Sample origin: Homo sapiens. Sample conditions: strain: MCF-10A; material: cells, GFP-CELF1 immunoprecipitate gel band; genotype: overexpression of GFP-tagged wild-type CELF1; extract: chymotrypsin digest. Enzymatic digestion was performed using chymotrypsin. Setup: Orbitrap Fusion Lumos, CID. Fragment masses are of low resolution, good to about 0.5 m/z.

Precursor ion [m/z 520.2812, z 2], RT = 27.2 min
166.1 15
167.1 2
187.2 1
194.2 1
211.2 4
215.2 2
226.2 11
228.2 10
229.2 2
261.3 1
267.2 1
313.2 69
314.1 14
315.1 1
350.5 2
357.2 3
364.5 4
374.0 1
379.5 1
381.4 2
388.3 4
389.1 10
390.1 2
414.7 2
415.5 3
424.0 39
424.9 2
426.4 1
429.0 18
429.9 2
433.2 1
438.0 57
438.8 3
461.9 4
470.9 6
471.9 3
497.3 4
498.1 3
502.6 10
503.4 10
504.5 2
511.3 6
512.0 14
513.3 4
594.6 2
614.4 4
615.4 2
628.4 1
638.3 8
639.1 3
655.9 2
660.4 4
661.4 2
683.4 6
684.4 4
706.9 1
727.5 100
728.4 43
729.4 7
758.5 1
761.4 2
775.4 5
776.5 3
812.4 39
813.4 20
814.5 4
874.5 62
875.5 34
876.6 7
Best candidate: VQERTIFF
Estimated probability: 0.99
Molecular formula: C49H74N12O13
Calculated monoisotopic mass: 1038.5498 Da
Precursor mass error: -1.9 ppm
Species: Aequorea victoria
Neutral mass: 1038.548 Da
Residues whose order the peaks leave open: none
Peak assignments: 727.5 is b6; 313.2 is y2; 874.5 is b7; 438.0 is b7^2+; 728.4 is b6 iso1; 812.4 is y6; 875.5 is b7 iso1; 813.4 is y6 iso1; 429.0 is b7-18^2+; 166.1 is y1; 228.2 is b2; 470.9 is y7^2+; 511.3 is p-18^2+; 683.4 is y5; 513.3 is b4; 614.4 is b5; 211.2 is b2-17; 357.2 is b3; 615.4 is b5 iso1